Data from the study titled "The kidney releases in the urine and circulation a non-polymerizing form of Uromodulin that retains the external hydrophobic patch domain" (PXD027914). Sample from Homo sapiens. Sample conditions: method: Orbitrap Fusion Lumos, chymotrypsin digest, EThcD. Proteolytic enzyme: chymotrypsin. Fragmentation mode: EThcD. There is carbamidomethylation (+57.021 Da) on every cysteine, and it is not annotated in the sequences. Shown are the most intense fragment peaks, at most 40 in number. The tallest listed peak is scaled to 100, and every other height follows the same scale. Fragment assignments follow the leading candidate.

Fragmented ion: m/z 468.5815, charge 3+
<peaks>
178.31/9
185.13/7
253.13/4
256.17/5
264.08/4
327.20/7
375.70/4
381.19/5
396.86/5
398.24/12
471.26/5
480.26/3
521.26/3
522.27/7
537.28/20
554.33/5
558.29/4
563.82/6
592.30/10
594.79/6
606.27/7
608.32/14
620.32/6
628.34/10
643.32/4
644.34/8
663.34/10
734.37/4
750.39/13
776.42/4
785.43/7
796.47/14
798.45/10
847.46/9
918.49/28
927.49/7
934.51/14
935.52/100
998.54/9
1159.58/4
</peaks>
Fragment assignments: z(5) (620.32), z(6) +R (776.42), z(7) +A (847.46), c(5) (471.26), c(6) +S (558.29), c(8) +AR (785.43), c(10) +NV (998.54), c(11)^2+ +K (563.82), c(12)^2+ +E (628.34), b(8)-H2O (750.39), b(8)-H2O^2+ (375.70)
Ranking:
#1 TPPGTSARNVKEF (0.99)
Calculated monoisotopic mass: 1402.7205 Da
Mass error: +1.6 ppm
Intensity explained: 19%
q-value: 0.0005
Source protein: IgGFc-binding protein (FCGBP, Q9Y6R7)
Protein's organism: Homo sapiens
Neutral mass: 1402.723 Da
Order taken from the database: T1-T5, N9-V10